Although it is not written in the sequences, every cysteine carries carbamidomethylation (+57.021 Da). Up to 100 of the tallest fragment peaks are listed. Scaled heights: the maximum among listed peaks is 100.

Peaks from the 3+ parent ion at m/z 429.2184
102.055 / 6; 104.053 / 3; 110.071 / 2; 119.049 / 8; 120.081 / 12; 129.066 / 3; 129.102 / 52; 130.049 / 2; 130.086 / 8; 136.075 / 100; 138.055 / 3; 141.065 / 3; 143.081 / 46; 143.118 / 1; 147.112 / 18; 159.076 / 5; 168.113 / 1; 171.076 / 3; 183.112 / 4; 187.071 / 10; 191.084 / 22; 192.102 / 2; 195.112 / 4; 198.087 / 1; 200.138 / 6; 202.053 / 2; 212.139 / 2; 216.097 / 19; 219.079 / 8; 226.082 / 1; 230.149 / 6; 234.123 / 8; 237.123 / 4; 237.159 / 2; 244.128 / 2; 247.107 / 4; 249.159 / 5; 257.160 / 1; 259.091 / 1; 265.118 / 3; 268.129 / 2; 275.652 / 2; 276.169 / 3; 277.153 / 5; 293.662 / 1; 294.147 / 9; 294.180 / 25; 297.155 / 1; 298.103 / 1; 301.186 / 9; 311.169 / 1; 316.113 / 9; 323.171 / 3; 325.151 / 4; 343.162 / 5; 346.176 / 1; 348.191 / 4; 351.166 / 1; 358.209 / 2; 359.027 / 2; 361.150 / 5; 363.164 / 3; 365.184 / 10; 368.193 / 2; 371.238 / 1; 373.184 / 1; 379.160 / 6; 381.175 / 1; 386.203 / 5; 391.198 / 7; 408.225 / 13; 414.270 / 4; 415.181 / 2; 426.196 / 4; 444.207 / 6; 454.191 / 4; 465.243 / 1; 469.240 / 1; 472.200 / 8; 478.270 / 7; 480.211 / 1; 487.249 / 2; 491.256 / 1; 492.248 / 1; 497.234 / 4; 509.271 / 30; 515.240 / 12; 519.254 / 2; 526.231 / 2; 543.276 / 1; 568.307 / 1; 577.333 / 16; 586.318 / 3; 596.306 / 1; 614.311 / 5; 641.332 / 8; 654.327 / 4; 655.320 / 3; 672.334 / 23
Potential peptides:
1. AKGEEVYTNFK (99%)
Calculated mass: 1284.6350 Da
Precursor mass error: -1.3 ppm
Matched intensity: 62%
Precursor neutral mass: 1284.633 Da
Stretches of unproven order: A1-K2
Fragment assignments: E immonium 102.055, b3-H2O^2 120.081, y1-H2O 129.102, y1-NH3 130.086, Y immonium 136.075, y1 147.112, internal GE-CO 159.076, b2-NH3 183.112, internal GE 187.071, internal TN-H2O 198.087, b2 200.138, internal TN 216.097, internal YT-CO 237.123, internal YT-H2O 247.107, b3 257.160, internal EE 259.091, internal YT 265.118, y2-H2O 276.169, y2-NH3 277.153, y2 294.180, internal GEE-H2O 298.103, internal GEE 316.113, a4 358.209, internal YTN-H2O 361.150, internal TNF 363.164, b4-H2O 368.193, internal YTN 379.160, b4 386.203, y3-NH3 391.198, y3 408.225, internal GEEV 415.181, internal KGEE 444.207, a5 487.249, y4-H2O 491.256, y4-NH3 492.248, b5-H2O 497.234, y4 509.271, b5 515.240, internal YTNF 526.231, a6 586.318, b6-H2O 596.306, b6 614.311, y5-H2O 654.327, y5 672.334

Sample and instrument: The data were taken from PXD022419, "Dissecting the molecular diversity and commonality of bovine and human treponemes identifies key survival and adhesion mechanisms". Experimental condition: material: cell pellet. The protease here was trypsin. MS instrument: Q Exactive.